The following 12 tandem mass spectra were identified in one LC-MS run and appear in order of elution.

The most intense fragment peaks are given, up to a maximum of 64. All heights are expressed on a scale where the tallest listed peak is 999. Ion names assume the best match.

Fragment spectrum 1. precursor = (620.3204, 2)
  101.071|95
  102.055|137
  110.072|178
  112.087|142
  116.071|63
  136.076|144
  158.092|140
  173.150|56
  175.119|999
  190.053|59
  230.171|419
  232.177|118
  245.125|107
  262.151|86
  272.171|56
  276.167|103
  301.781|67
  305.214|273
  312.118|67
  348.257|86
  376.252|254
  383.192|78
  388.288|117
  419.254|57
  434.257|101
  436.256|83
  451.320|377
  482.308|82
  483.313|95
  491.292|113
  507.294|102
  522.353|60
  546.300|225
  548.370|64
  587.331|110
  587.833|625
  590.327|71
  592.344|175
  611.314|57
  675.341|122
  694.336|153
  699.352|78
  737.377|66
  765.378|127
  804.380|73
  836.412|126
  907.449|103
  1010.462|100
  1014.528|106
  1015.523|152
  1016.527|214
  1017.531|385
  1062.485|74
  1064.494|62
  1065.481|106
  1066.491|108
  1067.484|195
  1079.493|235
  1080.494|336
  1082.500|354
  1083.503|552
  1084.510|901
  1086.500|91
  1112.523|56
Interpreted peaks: 175.12: y1; 305.21: intact tag; 546.30: y6; 694.34: b3; 112.09: imm R-17; 158.09: y1-17; 102.06: imm E; 765.38: b4; 836.41: b5; 675.34: y7; 245.13: y2-17; 907.45: b6; 262.15: y2; 436.26: b1; 804.38: y8; 737.38: a4; 611.31: precursor-18^2+
Top hit: (+304.21)-MEEAAAASR [almost certain, 99%]

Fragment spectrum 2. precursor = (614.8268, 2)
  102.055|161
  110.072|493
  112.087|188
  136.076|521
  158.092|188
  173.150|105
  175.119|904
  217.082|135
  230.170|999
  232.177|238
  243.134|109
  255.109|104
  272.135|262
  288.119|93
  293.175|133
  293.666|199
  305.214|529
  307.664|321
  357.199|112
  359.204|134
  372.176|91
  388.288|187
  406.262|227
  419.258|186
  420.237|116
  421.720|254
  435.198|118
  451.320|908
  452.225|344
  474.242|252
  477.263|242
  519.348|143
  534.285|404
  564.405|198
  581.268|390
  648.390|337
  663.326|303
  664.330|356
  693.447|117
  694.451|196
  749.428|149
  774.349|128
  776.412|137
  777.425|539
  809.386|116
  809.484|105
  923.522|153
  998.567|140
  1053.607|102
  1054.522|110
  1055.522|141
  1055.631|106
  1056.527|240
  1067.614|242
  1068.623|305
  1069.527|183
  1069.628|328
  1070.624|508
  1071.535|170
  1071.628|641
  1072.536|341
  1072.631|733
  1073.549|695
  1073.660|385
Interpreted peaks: 175.12: y1; 777.43: b4; 305.21: intact tag; 136.08: imm Y; 581.27: y4; 452.23: y3; 648.39: b3; 272.14: y2-17; 406.26: b1; 158.09: y1-17; 112.09: imm R-17; 102.06: imm E; 519.35: b2; 435.20: y3-17; 372.18: internal LEE
Top hit: (+304.21)-TLEEYNR [almost certain, 98%]

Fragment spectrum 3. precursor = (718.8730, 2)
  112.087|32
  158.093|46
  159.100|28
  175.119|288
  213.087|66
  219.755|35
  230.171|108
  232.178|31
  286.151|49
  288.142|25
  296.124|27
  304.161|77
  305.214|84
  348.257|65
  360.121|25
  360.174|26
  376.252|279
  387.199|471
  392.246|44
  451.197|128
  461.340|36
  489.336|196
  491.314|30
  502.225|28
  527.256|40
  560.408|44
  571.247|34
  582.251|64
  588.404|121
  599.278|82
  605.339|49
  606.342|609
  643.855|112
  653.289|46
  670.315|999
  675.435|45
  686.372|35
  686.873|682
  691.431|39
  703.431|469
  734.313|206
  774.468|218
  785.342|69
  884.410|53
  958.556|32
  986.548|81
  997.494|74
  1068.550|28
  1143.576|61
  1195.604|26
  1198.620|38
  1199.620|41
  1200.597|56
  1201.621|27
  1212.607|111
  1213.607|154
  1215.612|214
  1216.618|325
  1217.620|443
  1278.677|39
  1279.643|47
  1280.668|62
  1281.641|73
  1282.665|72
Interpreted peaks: 670.32: y6-64; 686.87: precursor-64^2+; 387.20: y3-64; 703.43: b4; 175.12: y1; 376.25: b1; 774.47: b5; 734.31: y6; 489.34: b2; 451.20: y3; 588.40: b3; 305.21: intact tag; 599.28: y5-64; 986.55: b7; 304.16: y2; 997.49: y9-64; 785.34: y7-64; 348.26: a1; 884.41: y8-64; 286.15: y2-18; 158.09: y1-17; 675.44: a4; 560.41: a3; 1199.62: b9-64 isotope; 1198.62: b9-64; 461.34: a2; 958.56: a7; 112.09: imm R-17; 502.23: y4-64; 360.12: internal PDM(+15.99)
Top hit: (+304.21)-ALVDAPDM(+15.99)ER [almost certain, 99%]

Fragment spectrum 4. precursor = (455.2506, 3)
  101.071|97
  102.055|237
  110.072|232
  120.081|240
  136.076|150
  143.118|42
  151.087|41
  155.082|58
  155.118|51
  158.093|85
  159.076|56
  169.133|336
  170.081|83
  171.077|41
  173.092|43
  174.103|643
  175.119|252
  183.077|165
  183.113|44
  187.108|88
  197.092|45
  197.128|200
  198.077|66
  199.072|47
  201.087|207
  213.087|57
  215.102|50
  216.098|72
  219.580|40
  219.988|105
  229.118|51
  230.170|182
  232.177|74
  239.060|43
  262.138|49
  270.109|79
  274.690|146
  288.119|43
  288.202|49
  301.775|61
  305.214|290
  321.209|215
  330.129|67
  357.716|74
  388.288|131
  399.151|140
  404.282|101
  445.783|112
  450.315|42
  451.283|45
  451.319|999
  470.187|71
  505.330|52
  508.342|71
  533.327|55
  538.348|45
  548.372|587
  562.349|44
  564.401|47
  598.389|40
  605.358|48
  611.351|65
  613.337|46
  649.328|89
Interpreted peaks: 451.32: y1; 548.37: y2; 305.21: intact tag; 102.06: a1; 201.09: b2; 183.08: b2-18; 274.69: y2^2+; 399.15: b4-18; 101.07: imm Q; 270.11: internal AES-18; 470.19: b5-18; 330.13: b3; 173.09: a2; 288.12: internal AES
Top hit: (+42.01)-SAESASQIPK(+304.21) [highly likely, 90%]

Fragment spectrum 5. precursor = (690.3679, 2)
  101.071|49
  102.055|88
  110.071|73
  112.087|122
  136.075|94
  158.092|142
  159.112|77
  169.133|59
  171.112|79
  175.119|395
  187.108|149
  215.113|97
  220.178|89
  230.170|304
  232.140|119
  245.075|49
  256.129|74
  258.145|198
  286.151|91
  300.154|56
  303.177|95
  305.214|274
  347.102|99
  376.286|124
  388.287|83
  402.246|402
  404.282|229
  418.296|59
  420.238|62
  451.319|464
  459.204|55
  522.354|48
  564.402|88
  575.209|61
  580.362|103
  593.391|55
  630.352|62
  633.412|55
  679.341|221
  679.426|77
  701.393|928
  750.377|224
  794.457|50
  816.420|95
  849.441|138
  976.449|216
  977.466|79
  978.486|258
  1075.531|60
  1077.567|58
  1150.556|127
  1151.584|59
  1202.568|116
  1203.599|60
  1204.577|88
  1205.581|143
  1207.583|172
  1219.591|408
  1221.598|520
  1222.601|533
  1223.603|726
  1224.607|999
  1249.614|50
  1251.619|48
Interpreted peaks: 701.39: y7; 402.25: y4; 175.12: y1; 305.21: intact tag; 978.49: b6; 404.28: b1; 750.38: b4; 679.34: b3; 976.45: y9; 158.09: y1-17; 849.44: b5; 376.29: a1; 112.09: imm R-17; 232.14: y2; 347.10: internal C(+57.02)DA; 215.11: y2-17; 303.18: y3; 816.42: y8; 286.15: y3-17; 102.06: imm E; 630.35: y6; 300.15: internal AVE
Top hit: (+304.21)-VC(+57.02)DAVEVAGR [almost certain, 99%]

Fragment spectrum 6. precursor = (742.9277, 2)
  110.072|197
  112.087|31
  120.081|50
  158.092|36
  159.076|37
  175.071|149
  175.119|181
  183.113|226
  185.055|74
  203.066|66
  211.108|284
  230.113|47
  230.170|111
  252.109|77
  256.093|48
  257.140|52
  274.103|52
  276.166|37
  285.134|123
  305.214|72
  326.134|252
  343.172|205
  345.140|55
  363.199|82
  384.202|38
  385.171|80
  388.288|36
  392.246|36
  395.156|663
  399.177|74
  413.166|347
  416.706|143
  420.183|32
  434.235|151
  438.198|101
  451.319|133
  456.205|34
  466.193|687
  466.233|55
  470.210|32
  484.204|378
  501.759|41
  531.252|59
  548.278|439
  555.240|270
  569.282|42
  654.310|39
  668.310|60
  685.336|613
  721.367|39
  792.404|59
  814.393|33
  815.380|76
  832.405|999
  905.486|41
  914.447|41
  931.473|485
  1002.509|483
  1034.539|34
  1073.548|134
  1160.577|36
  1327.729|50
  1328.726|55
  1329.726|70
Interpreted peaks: 451.32: y1; 305.21: intact tag; 792.40: b5; 905.49: b6; 721.37: b4; 392.25: b1; 1034.54: b7
Top hit: (+304.21)-SAEEALEK(+304.21) [highly likely, 90%]

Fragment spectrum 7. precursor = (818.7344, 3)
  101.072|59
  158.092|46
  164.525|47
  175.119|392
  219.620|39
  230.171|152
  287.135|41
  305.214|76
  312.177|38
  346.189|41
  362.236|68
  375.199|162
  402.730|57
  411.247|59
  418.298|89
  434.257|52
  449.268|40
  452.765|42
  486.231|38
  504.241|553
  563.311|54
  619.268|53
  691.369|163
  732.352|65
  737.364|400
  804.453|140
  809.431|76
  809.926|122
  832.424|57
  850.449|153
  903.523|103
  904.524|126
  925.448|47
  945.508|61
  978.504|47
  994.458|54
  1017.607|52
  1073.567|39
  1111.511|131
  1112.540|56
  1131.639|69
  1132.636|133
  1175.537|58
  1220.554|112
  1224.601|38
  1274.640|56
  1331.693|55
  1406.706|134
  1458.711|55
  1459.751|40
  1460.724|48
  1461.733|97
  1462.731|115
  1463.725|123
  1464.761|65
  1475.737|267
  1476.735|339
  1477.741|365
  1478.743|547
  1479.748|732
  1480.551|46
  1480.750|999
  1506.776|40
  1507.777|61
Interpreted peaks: 737.36: b4; 175.12: y1; 850.45: b5; 1111.51: y10-64; 305.21: intact tag; 411.25: y3; 101.07: imm Q; 434.26: b1; 925.45: y8-64; 978.50: b6; 158.09: y1-17; 312.18: y2; 1224.60: y11-64
Top hit: (+304.21)-ETSDLQSTLGETTNM(+15.99)DVHR [highly likely, 90%]
Apparently also in the isolation window: (+304.21)-GSNQLVLDEAER, 2+, precursor 817.94. Ions: 375.20: y3; 449.27: b2; 504.24: y4; 563.31: b3; 619.27: y5; 691.37: b4; 732.35: y6; 804.45: b5; 903.52: b6; 1131.64: b8

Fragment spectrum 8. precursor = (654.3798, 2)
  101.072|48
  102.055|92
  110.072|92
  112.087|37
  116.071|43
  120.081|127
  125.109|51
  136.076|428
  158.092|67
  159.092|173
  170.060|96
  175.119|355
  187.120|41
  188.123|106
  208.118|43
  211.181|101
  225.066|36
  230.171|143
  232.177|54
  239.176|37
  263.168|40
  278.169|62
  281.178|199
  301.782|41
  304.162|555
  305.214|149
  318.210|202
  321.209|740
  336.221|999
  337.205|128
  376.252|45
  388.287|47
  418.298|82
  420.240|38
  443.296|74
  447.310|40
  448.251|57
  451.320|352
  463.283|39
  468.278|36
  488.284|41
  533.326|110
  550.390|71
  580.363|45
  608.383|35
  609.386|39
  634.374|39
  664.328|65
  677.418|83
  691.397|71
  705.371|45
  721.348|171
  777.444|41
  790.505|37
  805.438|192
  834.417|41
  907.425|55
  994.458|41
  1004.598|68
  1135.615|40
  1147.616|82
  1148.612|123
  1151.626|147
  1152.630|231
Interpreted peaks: 304.16: y2; 175.12: y1; 305.21: intact tag; 102.06: imm E; 677.42: b4; 1004.60: b7; 158.09: y1-17; 463.28: b2; 112.09: imm R-17; 790.51: b5
Top hit: (+304.21)-GTLTIVDER [almost certain, 98%]

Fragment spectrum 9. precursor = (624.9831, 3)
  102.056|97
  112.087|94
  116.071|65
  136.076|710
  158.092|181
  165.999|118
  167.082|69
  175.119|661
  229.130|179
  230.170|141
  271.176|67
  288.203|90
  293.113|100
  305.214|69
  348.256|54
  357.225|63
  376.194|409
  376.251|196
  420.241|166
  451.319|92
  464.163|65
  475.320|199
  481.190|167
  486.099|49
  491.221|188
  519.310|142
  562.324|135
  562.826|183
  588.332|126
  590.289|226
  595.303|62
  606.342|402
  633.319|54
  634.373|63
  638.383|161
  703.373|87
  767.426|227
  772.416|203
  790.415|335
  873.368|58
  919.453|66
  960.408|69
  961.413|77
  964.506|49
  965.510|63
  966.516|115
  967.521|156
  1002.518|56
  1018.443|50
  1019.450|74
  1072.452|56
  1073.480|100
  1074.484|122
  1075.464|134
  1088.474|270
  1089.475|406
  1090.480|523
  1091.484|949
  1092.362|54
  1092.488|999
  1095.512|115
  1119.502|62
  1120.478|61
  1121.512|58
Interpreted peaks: 136.08: imm Y; 175.12: y1; 376.19: y4; 606.34: b3; 590.29: y6; 772.42: b5-18; 491.22: y5; 158.09: y1-17; 420.24: b1; 519.31: b2; 588.33: b3-18; 102.06: imm E; 112.09: imm R-17; 703.37: y7; 305.21: intact tag; 919.45: y9
Top hit: (+304.21)-DVSPSYESLVDGSGR at M+1 [highly likely, 90%]

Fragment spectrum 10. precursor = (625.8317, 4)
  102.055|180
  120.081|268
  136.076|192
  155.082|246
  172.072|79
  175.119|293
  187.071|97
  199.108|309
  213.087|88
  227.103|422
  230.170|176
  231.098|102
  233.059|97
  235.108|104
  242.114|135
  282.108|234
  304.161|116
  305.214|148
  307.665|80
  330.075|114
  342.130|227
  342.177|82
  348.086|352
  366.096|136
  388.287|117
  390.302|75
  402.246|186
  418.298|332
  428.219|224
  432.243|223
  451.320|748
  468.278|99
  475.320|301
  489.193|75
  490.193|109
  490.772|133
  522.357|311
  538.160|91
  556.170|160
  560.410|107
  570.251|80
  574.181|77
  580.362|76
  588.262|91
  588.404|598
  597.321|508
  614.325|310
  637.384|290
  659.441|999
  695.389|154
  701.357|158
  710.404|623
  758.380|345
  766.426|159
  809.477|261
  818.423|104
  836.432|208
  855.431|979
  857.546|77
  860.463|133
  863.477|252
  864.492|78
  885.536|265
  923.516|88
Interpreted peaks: 451.32: y1; 710.40: b3; 597.32: b2; 522.36: y2; 637.38: y3; 809.48: b4; 863.48: y5; 342.13: internal PED; 432.24: y5^2+; 136.08: imm Y; 102.06: imm E; 766.43: y4; 305.21: intact tag; 468.28: b1; 923.52: b5; 342.18: internal VNGA
Top hit: (+304.21)-YEIVNGATEVEGAPEDAK(+304.21) [almost certain, 99%]

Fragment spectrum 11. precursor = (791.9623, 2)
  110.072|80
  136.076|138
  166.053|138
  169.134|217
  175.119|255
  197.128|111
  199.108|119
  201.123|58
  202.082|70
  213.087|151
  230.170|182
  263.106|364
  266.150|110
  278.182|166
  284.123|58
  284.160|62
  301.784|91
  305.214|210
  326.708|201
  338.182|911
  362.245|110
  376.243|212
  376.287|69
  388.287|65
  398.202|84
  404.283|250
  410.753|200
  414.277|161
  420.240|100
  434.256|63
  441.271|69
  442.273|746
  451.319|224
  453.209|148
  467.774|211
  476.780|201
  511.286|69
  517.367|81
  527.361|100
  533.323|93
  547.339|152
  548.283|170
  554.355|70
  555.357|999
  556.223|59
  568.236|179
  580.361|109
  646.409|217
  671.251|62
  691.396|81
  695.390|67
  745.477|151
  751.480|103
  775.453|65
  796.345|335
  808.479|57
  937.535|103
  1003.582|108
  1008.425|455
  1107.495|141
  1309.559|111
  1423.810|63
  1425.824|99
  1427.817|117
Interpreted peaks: 404.28: b1; 451.32: y1; 646.41: b3; 305.21: intact tag; 580.36: y2; 517.37: b2; 376.29: a1; 695.39: y3; 775.45: b4; 808.48: y4
Top hit: (+304.21)-VIEELDEK(+304.21) [highly likely, 90%]
Apparently also in the isolation window: (+304.21)-HLPVSNISDVPDLDDDYR, 3+, precursor 792.07. Ions: 175.12: y1; 338.18: y2; 453.21: y3; 555.36: b2; 568.24: y4; 751.48: b4; 796.35: y6; 1008.43: y8; 1107.50: y9; 1309.56: y11

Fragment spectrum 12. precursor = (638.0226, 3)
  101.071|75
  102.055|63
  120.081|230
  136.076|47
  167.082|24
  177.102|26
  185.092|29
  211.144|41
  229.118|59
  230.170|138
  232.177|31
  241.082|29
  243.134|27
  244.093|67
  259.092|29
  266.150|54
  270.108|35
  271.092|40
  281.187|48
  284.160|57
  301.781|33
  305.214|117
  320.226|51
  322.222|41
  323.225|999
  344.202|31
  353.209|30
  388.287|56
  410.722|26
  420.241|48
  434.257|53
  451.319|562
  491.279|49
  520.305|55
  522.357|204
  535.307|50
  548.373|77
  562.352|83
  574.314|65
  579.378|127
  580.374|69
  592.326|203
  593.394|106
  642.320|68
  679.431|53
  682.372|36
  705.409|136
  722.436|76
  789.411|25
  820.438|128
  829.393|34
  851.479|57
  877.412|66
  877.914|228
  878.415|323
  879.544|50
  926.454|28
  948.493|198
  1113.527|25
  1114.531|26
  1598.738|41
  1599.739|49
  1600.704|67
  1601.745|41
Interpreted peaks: 451.32: y1; 522.36: y2; 592.33: b3; 948.49: b6; 705.41: b4; 820.44: b5; 305.21: intact tag; 593.39: y3; 722.44: y4; 101.07: imm Q; 574.31: b3-18; 102.06: imm E; 851.48: y5; 491.28: b2; 420.24: b1; 353.21: y4-17^2+
Top hit: (+304.21)-DATLDQIEEAAK(+304.21) [almost certain, 99%]

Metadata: Organism: Arabidopsis thaliana. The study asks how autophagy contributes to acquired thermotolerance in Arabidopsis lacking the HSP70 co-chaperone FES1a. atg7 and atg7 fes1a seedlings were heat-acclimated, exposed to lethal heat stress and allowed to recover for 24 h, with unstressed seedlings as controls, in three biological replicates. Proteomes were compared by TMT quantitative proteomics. Sample details: material: seedlings; medium: MS solid medium. Digestion of the proteins employed trypsin. Run on Q Exactive HF, fragmented with HCD.